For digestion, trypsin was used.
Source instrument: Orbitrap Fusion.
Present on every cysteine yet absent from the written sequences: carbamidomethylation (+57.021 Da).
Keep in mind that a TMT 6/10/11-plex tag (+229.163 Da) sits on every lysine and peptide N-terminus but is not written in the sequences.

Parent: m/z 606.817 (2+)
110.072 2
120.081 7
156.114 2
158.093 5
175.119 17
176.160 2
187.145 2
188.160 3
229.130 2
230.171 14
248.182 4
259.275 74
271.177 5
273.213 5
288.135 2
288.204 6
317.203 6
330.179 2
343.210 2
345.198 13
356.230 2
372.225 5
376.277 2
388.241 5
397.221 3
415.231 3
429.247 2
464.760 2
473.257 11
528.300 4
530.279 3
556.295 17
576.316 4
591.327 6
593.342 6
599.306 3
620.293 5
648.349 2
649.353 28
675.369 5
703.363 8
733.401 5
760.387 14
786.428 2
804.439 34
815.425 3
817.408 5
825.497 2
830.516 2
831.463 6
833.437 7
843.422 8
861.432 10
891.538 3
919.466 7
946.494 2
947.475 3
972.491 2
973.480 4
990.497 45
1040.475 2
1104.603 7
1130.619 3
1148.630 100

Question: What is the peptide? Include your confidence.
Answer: DAGM[+15.9949]FGTLR
Confidence in the match: secure

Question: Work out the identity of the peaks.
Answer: 120.081 imm F; 158.093 y1-NH3; 175.119 y1; 230.171 whole tag; 271.177 y2-NH3; 288.204 y2; 317.203 a1; 345.198 b1; 372.225 y3-NH3; 388.241 a2; 429.247 y4-NH3; 473.257 b3; 556.295 b4-CH4SO; 576.316 y5-NH3; 593.342 y5; 620.293 b4; 703.363 b5-CH4SO; 733.401 y7-CH4SO; 760.387 b6-CH4SO; 804.439 y8-CH4SO; 861.432 b7-CH4SO

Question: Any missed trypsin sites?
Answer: Zero.

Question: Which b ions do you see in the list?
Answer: b1, b3 and b4.